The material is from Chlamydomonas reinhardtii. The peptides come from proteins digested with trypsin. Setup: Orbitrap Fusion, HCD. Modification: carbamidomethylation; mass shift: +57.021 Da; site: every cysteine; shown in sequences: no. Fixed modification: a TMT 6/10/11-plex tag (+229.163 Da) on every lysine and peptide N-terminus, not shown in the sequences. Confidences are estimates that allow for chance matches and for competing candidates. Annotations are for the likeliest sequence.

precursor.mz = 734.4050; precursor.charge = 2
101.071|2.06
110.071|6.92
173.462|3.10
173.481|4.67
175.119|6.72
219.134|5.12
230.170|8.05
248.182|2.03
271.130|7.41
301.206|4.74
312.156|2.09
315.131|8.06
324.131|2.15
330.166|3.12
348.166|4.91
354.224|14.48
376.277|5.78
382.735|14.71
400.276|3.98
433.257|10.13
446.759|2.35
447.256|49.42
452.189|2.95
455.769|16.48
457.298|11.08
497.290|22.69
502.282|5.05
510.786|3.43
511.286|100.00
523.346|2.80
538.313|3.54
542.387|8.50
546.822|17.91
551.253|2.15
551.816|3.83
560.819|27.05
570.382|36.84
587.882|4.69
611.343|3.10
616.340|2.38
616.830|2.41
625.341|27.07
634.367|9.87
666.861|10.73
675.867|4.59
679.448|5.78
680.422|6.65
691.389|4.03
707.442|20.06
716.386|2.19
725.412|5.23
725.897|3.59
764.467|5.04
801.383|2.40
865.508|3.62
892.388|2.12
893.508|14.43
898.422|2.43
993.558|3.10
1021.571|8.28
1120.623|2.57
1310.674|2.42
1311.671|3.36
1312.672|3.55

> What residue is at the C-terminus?
Valine [V].

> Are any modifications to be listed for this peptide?
Nope.

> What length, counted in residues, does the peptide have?
Residues: 12.

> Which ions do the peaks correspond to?
  101.07 immonium Q
  110.07 immonium H
  219.13 y2+
  230.17 whole tag
  301.21 b1+
  315.13 int GEQ
  324.13 int HGE
  330.17 y3-H2O+
  382.74 b6++
  400.28 b2+
  447.26 b7++
  452.19 int HGEQ
  457.30 b3+
  502.28 b8-H2O++
  511.29 b8++
  542.39 a4+
  551.82 b9-H2O++
  560.82 b9++
  570.38 b4+
  616.34 b10-H2O++
  616.83 b10-NH3++
  625.34 b10++
  666.86 b11-H2O++
  675.87 b11++
  679.45 a5+
  707.44 b5+
  725.90 prec-NH3++
  764.47 b6+
  865.51 a7+
  893.51 b7+
  898.42 y8+
  1021.57 b8+
  1120.62 b9+

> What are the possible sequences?
AVGIHGEQVETV (high)

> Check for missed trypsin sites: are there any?
Missed cleavages: none.